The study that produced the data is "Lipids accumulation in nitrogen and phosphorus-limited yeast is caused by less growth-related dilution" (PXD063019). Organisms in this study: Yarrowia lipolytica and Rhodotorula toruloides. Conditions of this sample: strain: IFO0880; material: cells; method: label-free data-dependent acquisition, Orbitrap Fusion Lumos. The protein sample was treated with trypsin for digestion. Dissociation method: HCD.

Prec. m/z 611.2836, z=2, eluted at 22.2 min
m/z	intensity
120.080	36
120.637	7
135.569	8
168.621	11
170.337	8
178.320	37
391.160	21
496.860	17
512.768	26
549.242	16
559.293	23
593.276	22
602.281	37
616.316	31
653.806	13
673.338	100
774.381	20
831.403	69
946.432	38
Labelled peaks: immonium F = 120.080; b4 = 391.160; y7 = 559.293; parent-H2O 2+ = 602.281; y8 = 616.316; y9 = 673.338; y10 = 774.381; y11 = 831.403; y12 = 946.432
Best candidate: AGFDGTGGGGAAGAR (90%)
Chemical formula: C49H76N18O19
Theoretical neutral mass: 1220.5534 Da
Cleavages seen: 6 of 14
Measured neutral mass: 1220.553 Da
Stretches of unproven order: A1-F3, G9-R15